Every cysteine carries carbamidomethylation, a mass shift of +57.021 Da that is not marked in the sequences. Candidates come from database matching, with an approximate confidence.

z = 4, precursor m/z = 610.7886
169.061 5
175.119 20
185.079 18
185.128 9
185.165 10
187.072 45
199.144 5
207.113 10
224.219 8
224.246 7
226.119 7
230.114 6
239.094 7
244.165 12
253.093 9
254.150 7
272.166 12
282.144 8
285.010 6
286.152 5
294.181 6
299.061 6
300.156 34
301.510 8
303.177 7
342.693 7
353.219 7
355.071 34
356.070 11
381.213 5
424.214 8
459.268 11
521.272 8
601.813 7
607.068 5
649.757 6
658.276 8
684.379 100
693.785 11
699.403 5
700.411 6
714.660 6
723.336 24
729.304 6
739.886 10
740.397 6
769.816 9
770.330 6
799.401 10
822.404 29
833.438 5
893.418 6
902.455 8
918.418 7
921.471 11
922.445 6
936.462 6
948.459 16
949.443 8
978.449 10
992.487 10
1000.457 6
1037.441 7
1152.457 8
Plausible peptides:
1) N(deam)ALAAYDDQERQQHDPQGVGAR, 90%
Calculated mass: 2439.1163 Da | Mass error: +3.7 ppm | Matched intensity: 37% | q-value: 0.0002 | Precursor neutral mass: 2439.125 Da
Annotation: 169.06 b2-H2O, 175.12 y1, 187.07 b2, 282.14 b3-H2O, 286.15 y3-NH3, 300.16 b3, 303.18 y3, 342.69 y7²⁺, 424.21 b5-H2O, 459.27 y5, 684.38 y7, 799.40 y8, 918.42 y16²⁺, 936.46 y9

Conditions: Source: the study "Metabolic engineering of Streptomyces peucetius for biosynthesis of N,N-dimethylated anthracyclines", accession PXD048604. Species sampled: Streptomyces peucetius subsp. caesius. The peptides result from digestion with trypsin. For these measurements the instrument was Q Exactive HF and fragmentation was done by HCD.